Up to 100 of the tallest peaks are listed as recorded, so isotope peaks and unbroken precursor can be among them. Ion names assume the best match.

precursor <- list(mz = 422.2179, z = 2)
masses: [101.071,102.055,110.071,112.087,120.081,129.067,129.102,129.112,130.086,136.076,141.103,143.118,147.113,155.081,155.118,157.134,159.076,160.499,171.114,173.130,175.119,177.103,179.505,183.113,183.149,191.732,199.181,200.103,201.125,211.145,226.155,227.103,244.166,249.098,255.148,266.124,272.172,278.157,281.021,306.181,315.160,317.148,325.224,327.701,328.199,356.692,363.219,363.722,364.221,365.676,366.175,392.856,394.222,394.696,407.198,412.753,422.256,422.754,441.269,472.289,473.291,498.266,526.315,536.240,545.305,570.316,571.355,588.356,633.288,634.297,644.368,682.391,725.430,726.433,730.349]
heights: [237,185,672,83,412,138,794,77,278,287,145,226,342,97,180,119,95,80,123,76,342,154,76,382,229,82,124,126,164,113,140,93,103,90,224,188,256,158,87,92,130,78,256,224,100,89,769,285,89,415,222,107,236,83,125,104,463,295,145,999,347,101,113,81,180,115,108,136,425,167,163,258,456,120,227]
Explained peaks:
y1 +K: 147.113
y2 +M: 278.157
y3 +E: 407.198
y4 +E: 536.240
y5 +P: 633.288
y5++: 317.148
y6 +P: 730.349
y6++: 365.676
b2 +IP: 211.145
y1-H2O: 129.102
y1-NH3: 130.086
a2: 183.149
immonium E: 102.055
y6++ 13C: 366.175
y5 13C: 634.297
Possible peptides: {"IPPEEMK": "about even", "LPPEEMK": "about even"}
Observed mass: 842.421 Da

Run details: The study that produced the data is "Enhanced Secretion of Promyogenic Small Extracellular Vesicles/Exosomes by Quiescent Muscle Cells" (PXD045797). The specimen is from Mus musculus. Conditions of this sample: strain: C2C12A2 myoblast subclone; material: small extracellular vesicles (exosomes) from culture supernatant; extract: ultracentrifugation exosome pellet, SDS-PAGE in-gel trypsin digest. Digest: trypsin. Instrument: Orbitrap Exploris 240; fragmentation: HCD.